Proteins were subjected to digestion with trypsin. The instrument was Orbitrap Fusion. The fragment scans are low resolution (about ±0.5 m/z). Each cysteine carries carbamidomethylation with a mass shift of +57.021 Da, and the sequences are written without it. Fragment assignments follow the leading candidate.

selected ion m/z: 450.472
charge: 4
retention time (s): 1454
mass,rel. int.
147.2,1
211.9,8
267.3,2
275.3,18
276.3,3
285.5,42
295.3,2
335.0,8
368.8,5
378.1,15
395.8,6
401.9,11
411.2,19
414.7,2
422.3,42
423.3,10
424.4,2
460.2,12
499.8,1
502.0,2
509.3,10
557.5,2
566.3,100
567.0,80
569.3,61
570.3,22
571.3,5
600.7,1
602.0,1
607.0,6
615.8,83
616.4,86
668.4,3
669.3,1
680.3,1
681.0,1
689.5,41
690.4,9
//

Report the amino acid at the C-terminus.
Lysine (K)

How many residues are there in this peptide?
15 amino acid residues.

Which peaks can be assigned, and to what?
- 275.3: y3 +GAK
- 422.3: y4 +F
- 211.9: y4++
- 569.3: y5 +F
- 285.5: y5++
- 668.4: y6 +V
- 616.4: b5
- 566.3: b9++
- 615.8: b10++ +V
- 411.2: b10+++
- 689.5: b11++ +F
- 460.2: b11+++
- 509.3: b12+++ +F
- 607.0: b10-H2O++
- 423.3: y4 M+1
- 570.3: y5 M+1
- 669.3: y6 M+1

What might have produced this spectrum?
#1 TKEQERDDEVFFGAK (confident, 99%)

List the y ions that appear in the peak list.
y3, y4, y5 and y6.